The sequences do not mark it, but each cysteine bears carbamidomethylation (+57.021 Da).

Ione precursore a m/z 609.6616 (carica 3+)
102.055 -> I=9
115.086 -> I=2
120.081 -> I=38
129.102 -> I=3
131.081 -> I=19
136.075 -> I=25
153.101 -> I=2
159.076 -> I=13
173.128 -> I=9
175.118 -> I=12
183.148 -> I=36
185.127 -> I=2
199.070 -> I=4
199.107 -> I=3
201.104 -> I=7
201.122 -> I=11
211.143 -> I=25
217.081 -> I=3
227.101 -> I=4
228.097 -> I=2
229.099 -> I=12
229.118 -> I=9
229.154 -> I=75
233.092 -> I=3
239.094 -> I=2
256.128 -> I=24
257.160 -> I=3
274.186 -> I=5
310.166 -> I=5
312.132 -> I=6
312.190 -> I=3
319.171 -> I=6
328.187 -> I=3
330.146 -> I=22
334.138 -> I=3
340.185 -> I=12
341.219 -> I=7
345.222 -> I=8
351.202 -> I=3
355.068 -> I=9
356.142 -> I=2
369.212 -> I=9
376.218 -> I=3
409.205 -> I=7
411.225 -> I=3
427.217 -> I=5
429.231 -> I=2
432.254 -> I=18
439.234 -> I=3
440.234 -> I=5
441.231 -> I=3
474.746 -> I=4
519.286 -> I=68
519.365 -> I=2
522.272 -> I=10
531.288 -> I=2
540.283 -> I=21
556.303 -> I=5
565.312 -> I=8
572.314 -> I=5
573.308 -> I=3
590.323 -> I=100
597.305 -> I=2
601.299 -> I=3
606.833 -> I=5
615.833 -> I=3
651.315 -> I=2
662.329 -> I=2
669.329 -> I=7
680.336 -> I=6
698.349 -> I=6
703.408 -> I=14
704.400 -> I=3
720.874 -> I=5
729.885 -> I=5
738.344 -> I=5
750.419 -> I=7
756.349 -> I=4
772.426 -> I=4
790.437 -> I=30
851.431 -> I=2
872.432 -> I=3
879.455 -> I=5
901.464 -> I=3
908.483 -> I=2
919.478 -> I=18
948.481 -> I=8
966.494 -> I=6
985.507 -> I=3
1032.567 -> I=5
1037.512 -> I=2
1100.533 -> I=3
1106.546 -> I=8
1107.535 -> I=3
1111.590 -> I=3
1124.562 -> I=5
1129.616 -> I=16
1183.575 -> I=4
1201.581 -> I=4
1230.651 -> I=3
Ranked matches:
* SAPLPMTPLESLASSAVR (prob. 99%)
Calculated mass: 1825.9608 Da
Precursor error: +1.2 ppm
Explained intensity: 67%
Cleavages seen: 15 of 17
Ion assignments:
| m/z | ion |
|---|---|
| 102.055 | Imm-E |
| 131.081 | a2 |
| 159.076 | b2 |
| 173.128 | SL-28 internal |
| 175.118 | y1 |
| 183.148 | PL-28 internal |
| 185.127 | LA internal |
| 199.070 | ES-18 internal |
| 199.107 | TP internal |
| 201.104 | PM-28 internal |
| 201.122 | SL internal |
| 211.143 | PL internal |
| 217.081 | ES internal |
| 229.099 | PM internal |
| 256.128 | b3 |
| 257.160 | y2-17 |
| 274.186 | y2 |
| 312.190 | TPL internal |
| 330.146 | PMT internal |
| 340.185 | PLE internal |
| 341.219 | a4 |
| 345.222 | y3 |
| 351.202 | b4-18 |
| 369.212 | b4 |
| 427.217 | PLES internal |
| 432.254 | y4 |
| 439.234 | PLPM internal |
| 441.231 | TPLE internal |
| 519.286 | y5 |
| 540.283 | PLPMT internal |
| 556.303 | y11-18^2 |
| 565.312 | y11^2 |
| 572.314 | y6-18 |
| 590.323 | y6 |
| 597.305 | b6 |
| 606.833 | y12-18^2 |
| 615.833 | y12^2 |
| 669.329 | PMTPLE internal |
| 680.336 | b7-18 |
| 698.349 | b7 |
| 703.408 | y7 |
| 720.874 | y14-18^2 |
| 729.885 | y14^2 |
| 772.426 | y8-18 |
| 790.437 | y8 |
| 901.464 | y9-18 |
| 908.483 | b9 |
| 919.478 | y9 |
| 1032.567 | y10 |
| 1106.546 | b11-18 |
| 1124.562 | b11 |
| 1129.616 | y11 |
| 1230.651 | y12 |

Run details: Derived from Marchantia polymorpha. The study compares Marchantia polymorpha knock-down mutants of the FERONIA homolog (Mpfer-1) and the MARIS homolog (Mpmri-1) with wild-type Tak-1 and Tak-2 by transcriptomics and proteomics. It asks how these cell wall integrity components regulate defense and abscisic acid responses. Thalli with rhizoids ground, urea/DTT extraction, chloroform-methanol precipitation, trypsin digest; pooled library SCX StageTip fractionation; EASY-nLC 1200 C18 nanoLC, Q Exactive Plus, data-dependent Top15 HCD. Experimental condition: run type: fraction series; material: thallus with rhizoids; pooled conditions: Tak-1, Tak-2, Mpfer-1, Mpmri-1; extract: strong cation exchange fractionation; fraction: SCX fraction 6. Protein digestion was performed with trypsin. The fragmentation method was HCD, and the measurements were made on Q Exactive Plus.